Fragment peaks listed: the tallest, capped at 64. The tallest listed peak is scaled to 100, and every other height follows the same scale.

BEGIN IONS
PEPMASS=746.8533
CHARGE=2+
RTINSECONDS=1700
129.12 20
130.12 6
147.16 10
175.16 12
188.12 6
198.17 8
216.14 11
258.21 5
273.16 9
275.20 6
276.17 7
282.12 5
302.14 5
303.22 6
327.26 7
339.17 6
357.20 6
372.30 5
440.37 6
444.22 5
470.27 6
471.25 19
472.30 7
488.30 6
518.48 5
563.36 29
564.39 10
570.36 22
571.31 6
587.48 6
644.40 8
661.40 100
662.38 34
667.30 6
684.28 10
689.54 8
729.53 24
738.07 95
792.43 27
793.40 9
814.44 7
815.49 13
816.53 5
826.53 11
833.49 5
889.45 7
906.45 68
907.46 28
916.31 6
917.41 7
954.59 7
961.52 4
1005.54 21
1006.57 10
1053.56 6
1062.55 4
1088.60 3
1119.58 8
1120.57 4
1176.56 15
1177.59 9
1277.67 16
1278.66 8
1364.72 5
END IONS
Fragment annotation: 175.16 [y1+ +R]; 303.22 [y2+ +Q]; 661.40 [y6+]; 792.43 [y7+ +M]; 906.45 [y8+ +N]; 1005.54 [y9+ +V]; 1119.58 [y10+ +N]; 1176.56 [y11+ +G]; 1277.67 [y12+ +T]; 1364.72 [y13+ +S]; 216.14 [b2+ +QS]; 488.30 [b5+ +TGN]; 644.40 [y6-NH3+]; 889.45 [y8-NH3+]; 198.17 [b2-H2O+]; 357.20 [b4-NH3+]; 470.27 [b5-H2O+]; 471.25 [b5-NH3+]; 570.36 [b6-NH3+]; 684.28 [b7-NH3+]; 814.44 [b8-H2O+]; 815.49 [b8-NH3+]; 188.12 [a2+]; 738.07 [p-H2O++]; 472.30 [b5-NH3+ isotope]; 571.31 [b6-NH3+ isotope]; 662.38 [y6+ isotope]; 793.40 [y7+ isotope]; 816.53 [b8-NH3+ isotope]; 907.46 [y8+ isotope]; 1006.57 [y9+ isotope]; 1120.57 [y10+ isotope]; 1177.59 [y11+ isotope]; 1278.66 [y12+ isotope]
Candidate: QSTGNVNMPGGFQR, 99%
Modified residues: none | Calculated monoisotopic mass: 1491.6889 Da | Error: +2.1 ppm | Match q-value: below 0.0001 | Taxon: Mus musculus | Stretches of unproven order: P9-F12

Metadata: Taxon: Mus musculus. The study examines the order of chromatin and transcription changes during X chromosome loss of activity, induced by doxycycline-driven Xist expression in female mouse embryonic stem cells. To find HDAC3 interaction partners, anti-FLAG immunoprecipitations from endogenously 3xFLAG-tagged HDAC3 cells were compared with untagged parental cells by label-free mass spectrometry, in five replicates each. Sample details: strain: TX1072 female embryonic stem cell line or derived clone; material: embryonic stem cell nuclear extract; extract: anti-FLAG immunoprecipitation, on-bead digest. enzyme=trypsin. Data were collected with HCD fragmentation on Orbitrap Fusion. Low-resolution MS/MS; allow 0.5 m/z on fragment masses.